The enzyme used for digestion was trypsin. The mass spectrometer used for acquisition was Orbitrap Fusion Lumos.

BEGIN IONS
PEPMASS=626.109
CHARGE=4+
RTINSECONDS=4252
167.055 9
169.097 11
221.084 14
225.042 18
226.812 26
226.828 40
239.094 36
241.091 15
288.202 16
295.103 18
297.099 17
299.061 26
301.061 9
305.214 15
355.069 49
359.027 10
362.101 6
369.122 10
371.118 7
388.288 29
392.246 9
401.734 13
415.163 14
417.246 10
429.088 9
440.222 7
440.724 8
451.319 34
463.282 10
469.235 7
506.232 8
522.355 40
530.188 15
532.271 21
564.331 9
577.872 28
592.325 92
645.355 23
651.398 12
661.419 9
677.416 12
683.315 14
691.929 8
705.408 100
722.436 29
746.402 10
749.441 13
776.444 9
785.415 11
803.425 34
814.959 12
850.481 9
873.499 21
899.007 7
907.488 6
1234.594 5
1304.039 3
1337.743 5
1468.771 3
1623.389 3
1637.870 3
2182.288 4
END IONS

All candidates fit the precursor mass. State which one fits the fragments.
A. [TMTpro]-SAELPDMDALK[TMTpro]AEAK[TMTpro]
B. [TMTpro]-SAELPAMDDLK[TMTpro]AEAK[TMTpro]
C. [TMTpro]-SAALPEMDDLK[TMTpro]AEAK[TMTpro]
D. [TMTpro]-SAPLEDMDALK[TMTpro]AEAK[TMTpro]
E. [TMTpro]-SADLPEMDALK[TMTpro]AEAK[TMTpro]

Option: B; peptide: [TMTpro]-SAELPAMDDLK[TMTpro]AEAK[TMTpro]. Match counts for b and y ions: 12 for A, 16 for B, 12 for C, 9 for D and 8 for E.

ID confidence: 99%
Ion assignments: 705.41 b4 | 592.33 b3 | 522.36 y2 | 451.32 y1 | 722.44 y4 | 577.87 y5^2 | 873.50 b6 | 305.21 whole tag | 530.19 int PAMDD | 415.16 int PAMD | 749.44 y8^2 | 651.40 y3 | 814.96 y9^2 | 677.42 a4 | 169.10 int PA | 463.28 b2 | 564.33 a3 | 661.42 int DLK[TMTpro] | 392.25 b1 | 850.48 y10^2 | 776.44 int DDLK[TMTpro] | 691.93 y7^2 | 899.01 y11^2 | 362.10 int MDD | 1234.59 b9